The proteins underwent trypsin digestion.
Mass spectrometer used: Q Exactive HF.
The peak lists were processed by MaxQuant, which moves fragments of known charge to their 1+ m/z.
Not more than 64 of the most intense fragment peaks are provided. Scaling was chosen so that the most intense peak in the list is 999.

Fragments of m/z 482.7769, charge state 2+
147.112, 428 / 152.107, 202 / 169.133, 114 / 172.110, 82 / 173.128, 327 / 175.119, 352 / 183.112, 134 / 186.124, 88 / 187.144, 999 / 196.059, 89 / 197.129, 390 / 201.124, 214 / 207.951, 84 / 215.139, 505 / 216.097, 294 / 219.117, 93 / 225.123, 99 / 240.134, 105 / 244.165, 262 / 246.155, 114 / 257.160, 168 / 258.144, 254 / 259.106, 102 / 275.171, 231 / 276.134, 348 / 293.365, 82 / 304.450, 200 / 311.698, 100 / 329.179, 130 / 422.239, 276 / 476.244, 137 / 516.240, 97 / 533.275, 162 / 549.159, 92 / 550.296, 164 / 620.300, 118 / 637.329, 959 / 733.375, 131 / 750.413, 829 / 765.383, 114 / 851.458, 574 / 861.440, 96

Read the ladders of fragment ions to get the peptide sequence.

Precursor at m/z 482.7769 and 2+, hence neutral mass 963.539 Da.

y series (read from the C-terminus; start 19.018, water plus a proton):
y1 147.112: +128.094 = K
y2 275.171: +128.059 = Q
y3 422.239: +147.068 = F
y4 550.296: +128.057 = Q
y5 637.329: +87.033 = S
y6 750.413: +113.084 = L/I
y7 851.458: +101.045 = T
Last y -> MH+ (whole peptide): 113.09 = L/I

The match is LTLSQFQK (calculated mass 963.539 Da). The steps do not tell L from I, so the letters chosen there are not shown by the ladders.

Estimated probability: 0.99
Annotation: 147.11 [y1 +K], 275.17 [y2 +Q], 422.24 [y3 +F], 550.30 [y4 +Q], 637.33 [y5 +S], 750.41 [y6 +L], 851.46 [y7 +T], 215.14 [b2 +LT], 257.16 [y2-H2O], 258.14 [y2-NH3], 533.28 [y4-NH3], 620.30 [y5-NH3], 197.13 [b2-H2O], 187.14 [a2], 173.13 [int LS-CO], 183.11 [int LS-H2O], 201.12 [int LS], 216.10 [int SQ], 276.13 [int QF], 329.18 [int LSQ]